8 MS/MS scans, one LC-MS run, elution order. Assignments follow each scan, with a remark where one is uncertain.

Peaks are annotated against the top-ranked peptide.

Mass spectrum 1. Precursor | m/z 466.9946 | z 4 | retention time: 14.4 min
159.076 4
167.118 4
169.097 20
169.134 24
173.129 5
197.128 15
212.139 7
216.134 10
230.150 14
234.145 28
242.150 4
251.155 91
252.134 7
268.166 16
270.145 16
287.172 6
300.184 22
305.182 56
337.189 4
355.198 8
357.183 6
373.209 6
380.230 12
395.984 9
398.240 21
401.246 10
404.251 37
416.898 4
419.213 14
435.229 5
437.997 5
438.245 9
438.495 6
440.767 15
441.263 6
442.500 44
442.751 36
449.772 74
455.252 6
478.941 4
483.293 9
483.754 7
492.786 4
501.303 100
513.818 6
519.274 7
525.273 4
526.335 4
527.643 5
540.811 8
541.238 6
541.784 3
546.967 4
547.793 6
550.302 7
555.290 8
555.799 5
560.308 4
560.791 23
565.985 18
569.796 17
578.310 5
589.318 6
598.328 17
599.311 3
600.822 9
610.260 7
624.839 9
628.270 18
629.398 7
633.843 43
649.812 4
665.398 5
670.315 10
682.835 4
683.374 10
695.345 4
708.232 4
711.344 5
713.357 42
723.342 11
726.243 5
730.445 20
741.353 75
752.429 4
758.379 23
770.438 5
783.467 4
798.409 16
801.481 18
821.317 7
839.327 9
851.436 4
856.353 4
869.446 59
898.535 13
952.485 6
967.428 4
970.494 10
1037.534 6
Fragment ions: 159.076 a2, 169.097 int PA, 169.134 int PV-CO, 197.128 int PV, 212.139 int TK-H2O, 216.134 y2-H2O, 230.150 int TK, 234.145 y2, 242.150 y5-H2O++, 251.155 y5++, 252.134 int PAT-H2O, 268.166 int PVA, 270.145 int PAT, 287.172 y3-H2O, 300.184 y9+++, 305.182 y3, 355.198 int PVAS, 398.240 int KPAT, 401.246 y8++, 404.251 y4, 435.229 b8-H3PO4++, 440.767 y9-H2O++, 441.263 y9-NH3++, 442.500 prec-H3PO4++++, 442.751 prec-H3PO4++++ 13C, 449.772 y9++, 483.293 y5-H2O, 483.754 b9-H3PO4++, 501.303 y5, 513.818 y10++, 519.274 b10-H3PO4++, 541.238 b5-H3PO4, 569.796 b11-H3PO4++, 628.270 b6-H3PO4, 629.398 y6, 633.843 b12-H3PO4++, 682.835 b12++, 708.232 b6-H2O, 726.243 b6, 730.445 y7, 741.353 b7-H3PO4, 783.467 y8-H2O, 801.481 y8, 821.317 b7-H2O, 839.327 b7, 869.446 b8-H3PO4, 898.535 y9, 967.428 b8, 1037.534 b10-H3PO4
Match: ADS(ph)RESLKPATKPVASK
Match confidence: 95%
Other candidates: none
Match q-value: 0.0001 | Order not fixed by the main ion series: A1-S6, S16-K17

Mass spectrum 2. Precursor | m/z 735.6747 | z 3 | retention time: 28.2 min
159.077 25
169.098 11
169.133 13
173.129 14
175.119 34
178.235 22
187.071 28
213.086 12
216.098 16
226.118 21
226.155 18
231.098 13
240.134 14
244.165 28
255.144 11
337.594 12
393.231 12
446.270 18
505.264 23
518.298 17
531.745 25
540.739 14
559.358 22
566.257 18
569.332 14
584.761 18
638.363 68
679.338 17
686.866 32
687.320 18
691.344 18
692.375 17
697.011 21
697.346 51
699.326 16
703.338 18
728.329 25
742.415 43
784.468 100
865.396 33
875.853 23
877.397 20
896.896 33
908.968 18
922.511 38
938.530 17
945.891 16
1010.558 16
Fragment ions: 159.077 a2, 175.119 y1, 187.071 b2, 226.118 int PGA, 446.270 y4, 531.745 b11-H2O++, 540.739 b11++, 559.358 y5, 566.257 b6-H2O, 728.329 b8, 784.468 y8, 865.396 b9
Match: DASPGRGSHSQSSS(ph)PGALTLGR
Match confidence: 60%
Other candidates: DASPGRGSHSQSS(ph)SPGALTLGR, 10%; DASPGRGSHSQS(ph)SSPGALTLGR, 10%; DASPGRGSHS(ph)QSSSPGALTLGR, 5%
The fragments leave the site open.

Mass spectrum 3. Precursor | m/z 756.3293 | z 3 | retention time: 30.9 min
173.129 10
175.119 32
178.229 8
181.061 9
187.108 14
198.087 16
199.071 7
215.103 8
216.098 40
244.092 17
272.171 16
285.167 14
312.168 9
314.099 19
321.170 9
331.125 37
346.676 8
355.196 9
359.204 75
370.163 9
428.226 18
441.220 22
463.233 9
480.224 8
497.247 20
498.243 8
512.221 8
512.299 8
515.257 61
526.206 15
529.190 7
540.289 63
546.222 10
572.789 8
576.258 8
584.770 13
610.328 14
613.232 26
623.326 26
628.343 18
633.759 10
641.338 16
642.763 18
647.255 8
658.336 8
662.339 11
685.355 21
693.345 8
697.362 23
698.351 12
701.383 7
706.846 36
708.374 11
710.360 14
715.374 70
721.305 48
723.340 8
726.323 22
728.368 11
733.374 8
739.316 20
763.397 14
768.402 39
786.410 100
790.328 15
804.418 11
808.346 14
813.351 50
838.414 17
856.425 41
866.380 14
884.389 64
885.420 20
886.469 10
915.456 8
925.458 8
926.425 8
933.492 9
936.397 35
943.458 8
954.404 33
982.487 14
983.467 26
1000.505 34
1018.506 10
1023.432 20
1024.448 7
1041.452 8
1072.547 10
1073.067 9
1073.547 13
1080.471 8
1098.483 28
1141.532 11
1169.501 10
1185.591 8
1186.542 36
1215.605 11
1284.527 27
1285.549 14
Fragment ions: 175.119 y1, 187.108 int DV-CO, 198.087 int QS-H2O, 215.103 int DV, 216.098 int QS, 244.092 int QD, 285.167 b2, 321.170 b6-H3PO4++, 331.125 int SQD, 359.204 y3, 370.163 b6++, 428.226 y4-H3PO4, 441.220 b4-H3PO4, 512.221 b9-H2O++, 515.257 y5-H3PO4, 526.206 y4, 540.289 b5-H3PO4, 613.232 y5, 628.343 y6-H3PO4, 633.759 b11-H2O++, 641.338 b6-H3PO4, 642.763 b11++, 715.374 y7-H3PO4, 721.305 y13++, 726.323 y6, 728.368 b7-H3PO4, 739.316 b6, 786.410 y8-H3PO4, 808.346 b7-H2O, 813.351 y7, 856.425 b8-H3PO4, 866.380 y8-H2O, 884.389 y8, 936.397 b8-H2O, 943.458 b9-H3PO4, 954.404 b8, 983.467 y9, 1000.505 y10-H3PO4, 1023.432 b9-H2O, 1041.452 b9, 1080.471 y10-H2O, 1098.483 y10, 1169.501 b10, 1186.542 b11-H3PO4, 1215.605 y12-H3PO4, 1284.527 b11
Match: RQSS(ph)VTSQSQDVASLSS(ph)PSR
Match confidence: 60%
Other candidates: RQS(ph)SVTSQSQDVASLSS(ph)PSR, 40%
The fragments leave the site open.

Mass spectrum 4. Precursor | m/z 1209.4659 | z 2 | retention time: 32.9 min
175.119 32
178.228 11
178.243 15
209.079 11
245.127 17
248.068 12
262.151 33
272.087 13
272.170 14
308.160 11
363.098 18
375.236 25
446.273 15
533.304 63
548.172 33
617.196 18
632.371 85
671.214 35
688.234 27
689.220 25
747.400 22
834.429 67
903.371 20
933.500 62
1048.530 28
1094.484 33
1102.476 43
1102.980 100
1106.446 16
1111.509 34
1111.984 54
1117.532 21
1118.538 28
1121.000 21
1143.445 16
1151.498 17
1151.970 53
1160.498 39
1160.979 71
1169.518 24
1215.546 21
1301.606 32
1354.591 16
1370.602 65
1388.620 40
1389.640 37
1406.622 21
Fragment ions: 175.119 y1, 245.127 y2-NH3, 248.068 b2, 262.151 y2, 363.098 b3, 375.236 y3, 446.273 y4, 533.304 y5, 548.172 b5, 617.196 b6-H3PO4, 632.371 y6, 688.234 b7-H3PO4, 747.400 y7, 834.429 y8, 903.371 b9-H3PO4, 933.500 y9, 1048.530 y10, 1117.532 y11-H3PO4, 1118.538 y11-H3PO4 13C, 1406.622 y14-H3PO4
Match: SC(cam)DNAS(ph)AKSSDS(ph)DVSDVSAISR
Match confidence: 35%
Other candidates: SC(cam)DNASAKS(ph)SDS(ph)DVSDVSAISR, 25%; SC(cam)DNASAKSS(ph)DS(ph)DVSDVSAISR, 20%; SC(cam)DNAS(ph)AKSS(ph)DSDVSDVSAISR, 10%
The fragments leave the site open.

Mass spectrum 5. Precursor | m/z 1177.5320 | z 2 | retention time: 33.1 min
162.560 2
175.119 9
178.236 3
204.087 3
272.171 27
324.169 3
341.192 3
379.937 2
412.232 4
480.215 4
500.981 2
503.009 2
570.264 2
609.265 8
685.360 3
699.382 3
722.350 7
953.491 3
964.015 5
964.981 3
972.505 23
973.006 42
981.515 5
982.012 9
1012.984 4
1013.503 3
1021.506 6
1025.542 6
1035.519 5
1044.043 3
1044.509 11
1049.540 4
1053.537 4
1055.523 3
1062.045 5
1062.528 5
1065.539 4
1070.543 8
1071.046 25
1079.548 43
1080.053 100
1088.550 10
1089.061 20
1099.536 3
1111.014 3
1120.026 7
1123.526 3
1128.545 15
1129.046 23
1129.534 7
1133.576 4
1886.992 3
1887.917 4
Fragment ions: 175.119 y1, 272.171 y2, 324.169 a3, 341.192 y3-H3PO4, 412.232 y4-H3PO4, 480.215 b5, 609.265 b6, 685.360 y7-H3PO4, 722.350 b7, 1021.506 y19-H3PO4++, 1025.542 y10-H3PO4, 1123.526 y10, 1128.545 prec-H3PO4++, 1129.046 prec-H3PO4++ 13C
Match: VDHGAEIITQS(ph)PSRSSVAS(ph)PR
Match confidence: 75%
Other candidates: VDHGAEIIT(ph)QSPSRSSVAS(ph)PR, 5%; VDHGAEIITQS(ph)PSRSS(ph)VASPR, 5%; VDHGAEIITQS(ph)PSRS(ph)SVASPR, 5%
The fragments leave the site open.

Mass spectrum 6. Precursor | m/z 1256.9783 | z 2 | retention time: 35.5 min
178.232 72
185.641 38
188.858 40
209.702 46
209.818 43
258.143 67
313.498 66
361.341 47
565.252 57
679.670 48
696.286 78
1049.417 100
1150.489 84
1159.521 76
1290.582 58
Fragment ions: 258.143 y2-H2O, 565.252 y5, 696.286 y6, 1049.417 y9, 1290.582 y11
Match: AS(ph)S(ph)IDSASNTELQTHDMSSDEK
Match confidence: 15%
Other candidates: AS(ph)SIDS(ph)ASNTELQTHDMSSDEK, 10%; ASS(ph)IDS(ph)ASNTELQTHDMSSDEK, 5%; ASSIDS(ph)AS(ph)NTELQTHDMSSDEK, 5%
The fragments leave the site open.

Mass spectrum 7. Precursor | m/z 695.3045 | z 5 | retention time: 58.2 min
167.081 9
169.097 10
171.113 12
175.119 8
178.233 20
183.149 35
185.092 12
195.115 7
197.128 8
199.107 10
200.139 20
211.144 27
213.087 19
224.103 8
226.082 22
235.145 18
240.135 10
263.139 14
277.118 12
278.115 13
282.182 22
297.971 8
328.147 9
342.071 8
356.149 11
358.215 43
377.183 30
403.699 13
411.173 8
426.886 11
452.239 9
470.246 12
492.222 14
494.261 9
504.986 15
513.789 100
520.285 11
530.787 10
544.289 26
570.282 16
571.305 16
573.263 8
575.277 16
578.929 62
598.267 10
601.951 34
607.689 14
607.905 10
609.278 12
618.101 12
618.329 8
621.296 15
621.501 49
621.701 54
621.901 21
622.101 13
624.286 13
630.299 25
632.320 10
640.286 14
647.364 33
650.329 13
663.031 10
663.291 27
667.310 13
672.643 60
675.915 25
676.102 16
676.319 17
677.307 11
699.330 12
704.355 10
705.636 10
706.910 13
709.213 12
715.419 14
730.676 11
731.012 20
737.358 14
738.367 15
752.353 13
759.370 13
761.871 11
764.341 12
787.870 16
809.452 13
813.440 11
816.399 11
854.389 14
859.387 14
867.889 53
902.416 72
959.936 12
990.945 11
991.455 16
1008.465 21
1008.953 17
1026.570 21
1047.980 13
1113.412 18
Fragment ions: 175.119 y1, 342.071 b3, 358.215 y6++, 426.886 y11+++, 513.789 y9++, 571.305 y10++, 704.355 y12++, 715.419 y6, 737.358 b14-H3PO4++, 761.871 y13++, 902.416 y16-H3PO4++, 959.936 y17-H3PO4++, 1008.465 y18-H3PO4++, 1026.570 y9
Match: SSS(ph)PTSHWKPLAPDPS(ph)DDEHDPVDSISRPR
Match confidence: 50%
Other candidates: SS(ph)SPTSHWKPLAPDPS(ph)DDEHDPVDSISRPR, 15%; S(ph)SSPTSHWKPLAPDPS(ph)DDEHDPVDSISRPR, 15%
The fragments leave the site open.

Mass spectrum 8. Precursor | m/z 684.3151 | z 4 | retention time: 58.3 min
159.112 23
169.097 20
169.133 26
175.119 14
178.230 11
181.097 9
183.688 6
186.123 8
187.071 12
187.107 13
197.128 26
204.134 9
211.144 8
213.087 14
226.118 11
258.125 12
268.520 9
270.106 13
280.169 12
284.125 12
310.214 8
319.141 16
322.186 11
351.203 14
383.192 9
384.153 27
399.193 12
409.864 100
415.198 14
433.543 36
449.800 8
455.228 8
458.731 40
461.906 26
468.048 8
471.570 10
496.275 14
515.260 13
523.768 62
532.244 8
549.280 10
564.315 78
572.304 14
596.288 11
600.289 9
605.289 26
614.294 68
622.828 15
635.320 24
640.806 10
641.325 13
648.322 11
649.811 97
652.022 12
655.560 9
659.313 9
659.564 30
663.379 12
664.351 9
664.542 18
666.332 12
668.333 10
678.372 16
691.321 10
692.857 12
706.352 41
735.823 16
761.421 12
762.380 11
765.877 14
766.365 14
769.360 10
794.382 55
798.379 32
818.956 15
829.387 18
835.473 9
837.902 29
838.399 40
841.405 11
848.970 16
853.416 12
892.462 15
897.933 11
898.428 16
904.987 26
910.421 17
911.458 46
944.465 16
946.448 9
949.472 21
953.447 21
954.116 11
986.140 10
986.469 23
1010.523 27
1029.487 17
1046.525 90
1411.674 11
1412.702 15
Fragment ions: 175.119 y1, 226.118 y3++, 322.186 y2, 572.304 b5, 622.828 y10++, 635.320 y5, 641.325 b6-H3PO4, 765.877 y13++, 794.382 y14++, 798.379 y6, 829.387 y15-NH3++, 837.902 y15++, 838.399 y15++ 13C, 911.458 y7, 946.448 y17-NH3++, 1010.523 y8
Match: KNVTES(ph)SSFSGGDNPHVLYSPEFR
Match confidence: 35%
Other candidates: KNVTESSS(ph)FSGGDNPHVLYSPEFR, 25%; KNVTESS(ph)SFSGGDNPHVLYSPEFR, 25%
The fragments leave the site open.

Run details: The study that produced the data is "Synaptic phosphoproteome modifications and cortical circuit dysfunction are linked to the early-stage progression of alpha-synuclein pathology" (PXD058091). Sample organism: Mus musculus. Sample details: strain: C57; material: sensorimotor cortex homogenate; treatment: monomeric alpha-synuclein (control); time: 3 months post-injection; extract: phosphopeptide enrichment (PolyMAC). Proteins were subjected to digestion with trypsin. Instrument: Orbitrap Fusion Lumos; fragmentation: HCD.